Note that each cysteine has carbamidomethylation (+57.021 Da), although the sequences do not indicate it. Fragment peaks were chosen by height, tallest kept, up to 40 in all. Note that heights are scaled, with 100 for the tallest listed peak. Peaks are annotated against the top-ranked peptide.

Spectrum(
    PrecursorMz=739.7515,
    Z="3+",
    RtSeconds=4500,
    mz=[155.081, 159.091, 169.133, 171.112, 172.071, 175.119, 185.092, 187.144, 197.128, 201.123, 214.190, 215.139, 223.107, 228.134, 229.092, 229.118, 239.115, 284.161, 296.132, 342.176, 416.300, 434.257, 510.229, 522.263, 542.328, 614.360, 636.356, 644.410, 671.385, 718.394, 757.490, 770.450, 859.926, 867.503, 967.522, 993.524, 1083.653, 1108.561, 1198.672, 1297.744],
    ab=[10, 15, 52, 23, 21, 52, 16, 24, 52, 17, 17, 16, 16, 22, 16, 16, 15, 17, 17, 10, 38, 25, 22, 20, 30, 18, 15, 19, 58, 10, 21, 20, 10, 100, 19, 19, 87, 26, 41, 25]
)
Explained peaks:
171.112	b2+
175.119	y1+
296.132	int GTH
342.176	int LNN
416.300	y3+
542.328	y9++
644.410	y5+
757.490	y6+
967.522	y17++
1083.653	y9+
1198.672	y10+
1297.744	y11+
Peptide: GLLNNIGTHVDPTQLIDKIR
Estimated confidence: fairly confident, 90%
Next best: none
Mods: none; Molecular formula: C97H165N29O30; Precursor error: +2.2 ppm; Bonds covered: 9 of 19; Protein match: Vacuolar protein sorting-associated protein 41 homolog (DPMN_060078, A0A9D4C4Y4); Organism: Dreissena polymorpha; Measured neutral mass: 2216.233 Da; Order not fixed by the main ion series: G1-L2, N4-H9, P12-Q14, I16-D17, K18-I19

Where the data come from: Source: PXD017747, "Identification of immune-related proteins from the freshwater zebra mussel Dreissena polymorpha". The sample originates from Dreissena polymorpha. Protease used: trypsin. What were the spectra measured on? Q Exactive HF.